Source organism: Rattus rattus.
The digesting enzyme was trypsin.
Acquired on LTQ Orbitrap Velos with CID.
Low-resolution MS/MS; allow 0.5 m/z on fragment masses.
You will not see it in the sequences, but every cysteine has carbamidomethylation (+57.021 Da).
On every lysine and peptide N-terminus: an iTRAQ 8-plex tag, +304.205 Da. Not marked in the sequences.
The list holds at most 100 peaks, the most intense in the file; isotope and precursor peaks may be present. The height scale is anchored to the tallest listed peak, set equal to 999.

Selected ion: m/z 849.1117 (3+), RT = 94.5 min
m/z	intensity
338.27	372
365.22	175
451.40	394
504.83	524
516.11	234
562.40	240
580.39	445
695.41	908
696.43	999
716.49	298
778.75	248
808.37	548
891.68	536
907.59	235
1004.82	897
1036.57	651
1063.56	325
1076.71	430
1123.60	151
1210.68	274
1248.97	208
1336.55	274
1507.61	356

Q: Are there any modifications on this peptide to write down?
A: No, none to report.

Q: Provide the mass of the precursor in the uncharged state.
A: Take the m/z, subtract 1.00728, multiply what remains by 3, and you get 2544.313 Da.

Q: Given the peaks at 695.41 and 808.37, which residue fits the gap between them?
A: Measured gap 112.96 versus residue mass 113.08: a match to leucine or isoleucine (L/I).

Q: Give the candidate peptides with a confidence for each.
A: SIATTLIDDTSSEVLDELYR
ID confidence: 99%

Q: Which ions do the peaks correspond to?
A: 338.27 = y2+, 451.40 = y3+, 580.39 = y4+, 695.41 = y5+, 808.37 = y6+, 907.59 = y7+, 1036.57 = y8+, 1123.60 = y9+, 1210.68 = y10+, 891.68 = b6+, 1004.82 = b7+, 562.40 = y4-H2O+ or y9++

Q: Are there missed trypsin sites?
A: No, none.

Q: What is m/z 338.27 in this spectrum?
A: The peak at m/z 338.27 is the ion y2+, which here means the last 2 residues (YR), charge 1+.

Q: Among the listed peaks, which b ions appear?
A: b6 and b7.

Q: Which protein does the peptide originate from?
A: Tumor necrosis factor alpha-induced protein 8 (Tnfaip8, D4A9G3, Rattus norvegicus), residues 51 to 70.